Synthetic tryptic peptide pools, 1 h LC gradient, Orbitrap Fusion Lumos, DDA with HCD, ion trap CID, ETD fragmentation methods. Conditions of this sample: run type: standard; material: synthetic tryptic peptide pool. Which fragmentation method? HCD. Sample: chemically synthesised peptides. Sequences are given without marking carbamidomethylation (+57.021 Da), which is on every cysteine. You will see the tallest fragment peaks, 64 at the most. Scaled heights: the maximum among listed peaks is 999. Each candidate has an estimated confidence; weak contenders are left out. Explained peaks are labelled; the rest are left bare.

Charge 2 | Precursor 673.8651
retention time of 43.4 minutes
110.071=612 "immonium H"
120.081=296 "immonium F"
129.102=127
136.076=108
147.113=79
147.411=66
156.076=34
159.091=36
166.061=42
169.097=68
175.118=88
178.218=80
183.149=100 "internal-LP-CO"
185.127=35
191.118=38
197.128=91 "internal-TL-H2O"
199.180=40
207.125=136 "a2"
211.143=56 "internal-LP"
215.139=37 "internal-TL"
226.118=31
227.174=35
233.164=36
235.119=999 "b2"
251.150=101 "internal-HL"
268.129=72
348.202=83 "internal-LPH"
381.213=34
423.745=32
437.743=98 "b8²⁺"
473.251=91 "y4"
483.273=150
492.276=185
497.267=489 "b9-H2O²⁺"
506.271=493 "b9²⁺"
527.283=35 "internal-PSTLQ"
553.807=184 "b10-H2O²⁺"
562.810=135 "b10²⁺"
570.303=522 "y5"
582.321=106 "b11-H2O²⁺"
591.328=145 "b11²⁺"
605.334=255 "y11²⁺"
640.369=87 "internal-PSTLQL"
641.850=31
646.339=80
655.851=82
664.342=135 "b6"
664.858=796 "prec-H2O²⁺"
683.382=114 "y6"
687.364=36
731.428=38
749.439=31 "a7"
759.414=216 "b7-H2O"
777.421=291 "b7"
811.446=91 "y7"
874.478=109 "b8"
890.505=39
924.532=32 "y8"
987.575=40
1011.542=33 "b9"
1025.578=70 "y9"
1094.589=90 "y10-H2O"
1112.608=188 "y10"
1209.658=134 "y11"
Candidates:
* HPSTLQLPHLGF (99%)
Formula: C63H95N17O16
Precursor error: +1.0 ppm
Matched intensity: 81%
Backbone bonds with an ion: 11 of 11
Order not fixed by the main ion series: none